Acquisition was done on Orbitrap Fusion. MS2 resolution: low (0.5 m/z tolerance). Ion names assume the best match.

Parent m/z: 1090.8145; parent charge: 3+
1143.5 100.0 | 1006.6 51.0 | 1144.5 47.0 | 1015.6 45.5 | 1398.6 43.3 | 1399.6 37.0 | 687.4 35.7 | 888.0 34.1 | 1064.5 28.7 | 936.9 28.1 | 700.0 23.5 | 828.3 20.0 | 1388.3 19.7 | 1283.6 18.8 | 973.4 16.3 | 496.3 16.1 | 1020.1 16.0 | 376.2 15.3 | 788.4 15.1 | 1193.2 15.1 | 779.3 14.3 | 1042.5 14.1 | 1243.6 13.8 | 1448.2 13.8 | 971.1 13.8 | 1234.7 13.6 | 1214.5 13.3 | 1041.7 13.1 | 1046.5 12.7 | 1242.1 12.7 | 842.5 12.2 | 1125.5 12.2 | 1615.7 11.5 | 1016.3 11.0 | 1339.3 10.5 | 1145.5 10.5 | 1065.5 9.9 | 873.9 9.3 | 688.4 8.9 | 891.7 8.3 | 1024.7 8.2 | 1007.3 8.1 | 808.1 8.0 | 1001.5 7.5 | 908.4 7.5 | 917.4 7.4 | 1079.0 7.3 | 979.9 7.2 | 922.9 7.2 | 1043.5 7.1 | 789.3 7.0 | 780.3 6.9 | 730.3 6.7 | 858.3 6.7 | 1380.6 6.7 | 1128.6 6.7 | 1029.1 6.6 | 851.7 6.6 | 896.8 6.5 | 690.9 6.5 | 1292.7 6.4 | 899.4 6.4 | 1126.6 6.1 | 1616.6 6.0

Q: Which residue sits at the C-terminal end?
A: That is lysine (K).

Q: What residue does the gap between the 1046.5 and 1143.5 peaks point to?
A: The separation is 97.0, consistent with proline (P) at residue mass 97.1.

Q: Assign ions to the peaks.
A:
376.2: y1
687.4: y4
788.4: y5
917.4: y6
1046.5: y7
1143.5: y8
1214.5: y9
1398.6: y11
700.0: y11++
1615.7: y13
908.4: y15++
1388.3: y23++
496.3: b2
730.3: b4
858.3: b5
973.4: b6
936.9: b14++
1064.5: b17++
1242.1: b20++
1448.2: b24++
1125.5: y8-H2O
1380.6: y11-H2O
1042.5: b7-H3PO4
888.0: b14-H3PO4++
979.9: b16-H3PO4++
1015.6: b17-H3PO4++
1128.6: b19-H3PO4++
1193.2: b20-H3PO4++
1243.6: b21-H3PO4++
808.1: b13-H3PO4++ or y13++
828.3: b12++ or b20+++
1283.6: y10-H2O or b21-H2O++
1339.3: y23-H3PO4++ or y22++
688.4: y4 isotope
789.3: y5 isotope
1043.5: b7-H3PO4 isotope
1144.5: y8 isotope
1399.6: y11 isotope
1616.6: y13 isotope

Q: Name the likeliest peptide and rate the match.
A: (+229.16)-HEPHQDS(+79.97)GEEAEGC(+57.02)PSAPEETPVDK(+229.16)
Confidence in the match: confident, 98%

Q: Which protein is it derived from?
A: Calmin (CLMN, Q96JQ2), residues 629 to 653.

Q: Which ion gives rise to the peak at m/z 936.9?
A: m/z 936.9 is labelled b14++, which refers to the first 14 residues (HEPHQDSGEEAEGC), charge 2+.